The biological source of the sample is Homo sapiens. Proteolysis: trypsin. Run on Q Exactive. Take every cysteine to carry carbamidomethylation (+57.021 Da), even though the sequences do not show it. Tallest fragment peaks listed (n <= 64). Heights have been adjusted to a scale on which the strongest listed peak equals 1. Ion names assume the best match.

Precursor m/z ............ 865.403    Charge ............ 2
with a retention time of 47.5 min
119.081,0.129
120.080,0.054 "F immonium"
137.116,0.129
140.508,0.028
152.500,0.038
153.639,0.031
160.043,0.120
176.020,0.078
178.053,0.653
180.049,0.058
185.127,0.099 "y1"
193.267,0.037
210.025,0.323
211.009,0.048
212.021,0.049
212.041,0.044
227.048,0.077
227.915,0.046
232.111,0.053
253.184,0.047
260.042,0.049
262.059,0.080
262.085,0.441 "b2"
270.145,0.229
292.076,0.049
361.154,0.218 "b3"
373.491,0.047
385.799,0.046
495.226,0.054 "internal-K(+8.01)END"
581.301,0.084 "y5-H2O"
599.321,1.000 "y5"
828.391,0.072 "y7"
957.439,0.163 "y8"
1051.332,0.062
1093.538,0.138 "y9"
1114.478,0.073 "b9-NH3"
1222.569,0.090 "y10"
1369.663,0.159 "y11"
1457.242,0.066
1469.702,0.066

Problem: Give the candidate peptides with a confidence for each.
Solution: TCVFEK(+8.01)ENDPSVMR(+10.01)
How sure: 0.99

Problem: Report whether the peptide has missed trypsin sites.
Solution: Missed sites: 0.

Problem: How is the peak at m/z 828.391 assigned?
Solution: m/z 828.391 represents y7, namely the last 7 residues (NDPSVMR), charge 1+.

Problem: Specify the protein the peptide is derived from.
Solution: Acetyl-CoA carboxylase 1 (ACACA, Q13085), residues 742 to 755.